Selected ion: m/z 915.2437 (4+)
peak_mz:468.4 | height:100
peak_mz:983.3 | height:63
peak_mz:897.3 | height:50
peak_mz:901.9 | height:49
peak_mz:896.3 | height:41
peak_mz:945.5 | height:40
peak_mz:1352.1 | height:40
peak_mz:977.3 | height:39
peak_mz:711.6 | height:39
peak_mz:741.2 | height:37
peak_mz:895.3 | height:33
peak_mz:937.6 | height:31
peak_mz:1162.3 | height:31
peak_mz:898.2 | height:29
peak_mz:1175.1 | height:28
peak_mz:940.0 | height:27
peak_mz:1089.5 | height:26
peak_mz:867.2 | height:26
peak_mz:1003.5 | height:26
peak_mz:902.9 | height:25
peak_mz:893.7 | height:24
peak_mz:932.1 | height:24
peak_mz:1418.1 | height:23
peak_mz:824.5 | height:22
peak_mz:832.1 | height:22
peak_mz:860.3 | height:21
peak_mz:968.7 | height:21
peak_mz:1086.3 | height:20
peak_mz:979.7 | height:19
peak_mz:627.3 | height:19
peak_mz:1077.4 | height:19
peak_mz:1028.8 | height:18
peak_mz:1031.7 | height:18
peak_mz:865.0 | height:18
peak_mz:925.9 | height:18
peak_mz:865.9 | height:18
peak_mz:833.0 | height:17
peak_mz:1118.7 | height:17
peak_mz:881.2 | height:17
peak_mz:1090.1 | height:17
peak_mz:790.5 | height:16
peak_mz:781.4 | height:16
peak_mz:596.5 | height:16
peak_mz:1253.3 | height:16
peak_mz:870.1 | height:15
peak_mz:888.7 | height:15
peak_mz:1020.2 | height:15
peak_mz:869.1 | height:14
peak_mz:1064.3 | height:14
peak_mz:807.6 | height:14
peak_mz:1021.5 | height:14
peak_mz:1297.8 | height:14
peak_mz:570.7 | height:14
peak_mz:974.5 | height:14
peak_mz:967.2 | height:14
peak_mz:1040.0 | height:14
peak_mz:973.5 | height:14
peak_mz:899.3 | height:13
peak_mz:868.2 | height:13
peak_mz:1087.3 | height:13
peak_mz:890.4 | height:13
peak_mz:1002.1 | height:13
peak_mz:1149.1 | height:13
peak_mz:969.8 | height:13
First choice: NPSDLTALNDVLQVVDNTLNVLADSVLLDQPPVR
Certainty: highly likely, 90%
Alternative assignments: none found
Modified residues: none | Chemical formula: C159H265N43O55 | Theoretical neutral mass: 3656.9261 Da | Precursor mass error: +5.3 ppm | Share of listed intensity explained: 27% | Bond coverage: 10 of 33 | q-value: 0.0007 | Neutral mass: 3656.946 Da
Peak annotations: 468.4 -> y4 | 596.5 -> y5 | 711.6 -> y6 | 824.5 -> y7 | 896.3 -> b17-18(2+) | 925.9 -> y17(2+) | 937.6 -> y8 | 1040.0 -> y19(2+) | 1089.5 -> y20(2+) | 1118.7 -> b21(2+) | 1175.1 -> b22(2+) | 1352.1 -> b26-18(2+) | 1418.1 -> b27(2+)

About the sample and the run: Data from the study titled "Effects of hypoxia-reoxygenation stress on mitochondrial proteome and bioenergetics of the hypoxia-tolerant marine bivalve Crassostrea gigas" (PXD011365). Derived from Magallana gigas. Conditions of this sample: material: gill mitochondria. The digesting enzyme was trypsin. These are CID spectra. The fragment scans are low resolution (about ±0.5 m/z).